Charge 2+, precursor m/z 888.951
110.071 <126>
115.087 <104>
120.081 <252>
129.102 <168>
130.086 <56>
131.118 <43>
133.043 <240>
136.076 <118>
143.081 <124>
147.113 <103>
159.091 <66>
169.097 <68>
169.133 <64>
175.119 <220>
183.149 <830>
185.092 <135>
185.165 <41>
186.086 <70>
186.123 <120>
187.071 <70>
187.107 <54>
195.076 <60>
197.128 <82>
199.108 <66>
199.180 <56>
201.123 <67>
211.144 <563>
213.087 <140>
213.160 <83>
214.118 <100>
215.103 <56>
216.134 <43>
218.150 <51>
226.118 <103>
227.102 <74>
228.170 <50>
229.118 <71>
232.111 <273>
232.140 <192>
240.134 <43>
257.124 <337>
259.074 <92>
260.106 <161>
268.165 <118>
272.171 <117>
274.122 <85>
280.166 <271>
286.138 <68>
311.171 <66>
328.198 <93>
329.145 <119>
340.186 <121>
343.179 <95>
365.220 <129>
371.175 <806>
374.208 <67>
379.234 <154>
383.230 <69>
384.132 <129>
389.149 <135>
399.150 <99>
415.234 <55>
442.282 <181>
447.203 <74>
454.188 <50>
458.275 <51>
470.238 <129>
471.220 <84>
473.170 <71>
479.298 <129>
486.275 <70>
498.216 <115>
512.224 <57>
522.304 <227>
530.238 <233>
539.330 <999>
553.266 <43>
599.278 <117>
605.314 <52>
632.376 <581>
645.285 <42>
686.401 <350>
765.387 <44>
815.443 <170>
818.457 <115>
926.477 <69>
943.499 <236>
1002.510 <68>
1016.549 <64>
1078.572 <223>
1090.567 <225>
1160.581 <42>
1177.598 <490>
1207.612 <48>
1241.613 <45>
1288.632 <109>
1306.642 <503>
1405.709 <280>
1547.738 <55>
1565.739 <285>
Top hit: AANVDVEPYWPGLFAK
Confidence in the match: very strong
Mods: none | Elemental formula: C85H121N19O23 | Theoretical neutral mass: 1775.8883 Da | Explained intensity: 17% | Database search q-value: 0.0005 | Measured neutral mass: 1775.887 Da | Residues whose order the peaks leave open: V4-D5, P8-Y9, P11-L13
Peak assignments:
147.113,y_1
218.150,y_2
365.220,y_3
632.376,y_6
818.457,y_7
1078.572,y_9
1207.612,y_10
143.081,b_2
257.124,b_3
471.220,b_5
129.102,y_1-H2O
130.086,y_1-NH3
201.123,y_2-NH3
553.266,b_6-NH3
115.087,a_2
120.081,imm(F)
136.076,imm(Y)
159.091,imm(W)

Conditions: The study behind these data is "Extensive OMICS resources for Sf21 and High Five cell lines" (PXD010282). The study's record names Spodoptera frugiperda and Trichoplusia ni. The sample: strain: Sf21; material: cells; extract: tryptic peptides, high pH reversed-phase prefractionated; method: MaxQuant Andromeda peak list, HCD FTMS. The digest was prepared with trypsin. The peak lists were processed by MaxQuant, which moves fragments of known charge to their 1+ m/z.